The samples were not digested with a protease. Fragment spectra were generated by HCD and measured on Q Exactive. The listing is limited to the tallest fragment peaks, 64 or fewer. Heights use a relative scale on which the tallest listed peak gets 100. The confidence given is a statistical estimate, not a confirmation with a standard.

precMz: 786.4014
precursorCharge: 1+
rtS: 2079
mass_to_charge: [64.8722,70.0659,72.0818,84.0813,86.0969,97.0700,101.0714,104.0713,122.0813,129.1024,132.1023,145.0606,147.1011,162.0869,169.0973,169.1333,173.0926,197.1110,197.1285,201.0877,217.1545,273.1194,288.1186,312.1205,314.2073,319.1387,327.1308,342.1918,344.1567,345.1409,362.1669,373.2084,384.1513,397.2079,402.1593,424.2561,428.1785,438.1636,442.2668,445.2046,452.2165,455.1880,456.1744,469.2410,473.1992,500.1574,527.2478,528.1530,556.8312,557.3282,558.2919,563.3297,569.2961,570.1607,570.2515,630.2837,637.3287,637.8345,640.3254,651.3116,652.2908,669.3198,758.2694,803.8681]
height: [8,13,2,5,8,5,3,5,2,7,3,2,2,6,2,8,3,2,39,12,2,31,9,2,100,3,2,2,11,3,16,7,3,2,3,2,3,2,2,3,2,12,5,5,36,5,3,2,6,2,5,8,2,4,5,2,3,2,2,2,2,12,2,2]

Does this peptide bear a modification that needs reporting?
Modifications to report: none.

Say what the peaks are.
{"217.1545": "y(2)", "314.2073": "y(3)", "442.2668": "y(4)", "201.0877": "b(2)", "288.1186": "b(3)", "345.1409": "b(4)", "473.1992": "b(5)", "570.2515": "b(6)", "669.3198": "b(7)", "424.2561": "y(4)-H2O", "569.2961": "y(6)-NH3", "327.1308": "b(4)-H2O", "455.1880": "b(5)-H2O", "456.1744": "b(5)-NH3", "651.3116": "b(7)-H2O", "652.2908": "b(7)-NH3", "173.0926": "a(2)", "445.2046": "a(5)", "145.0606": "internal-SG", "169.1333": "internal-PV-CO", "197.1285": "internal-PV", "273.1194": "internal-SGQ", "402.1593": "internal-ESGQ", "70.0659": "imm. P", "72.0818": "imm. V", "101.0714": "imm. Q"}

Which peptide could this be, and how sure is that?
AESGQPVV
Match probability: 99%

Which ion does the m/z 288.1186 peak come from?
At m/z 288.1186: b(3), corresponding to the first 3 residues (AES), charge 1+.

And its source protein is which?
Centrosomal protein 20 (CEP20, Q96NB1), residues 75 to 82.

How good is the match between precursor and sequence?
The calculated m/z equals 786.3992; accordingly, the error equals +2.8 ppm.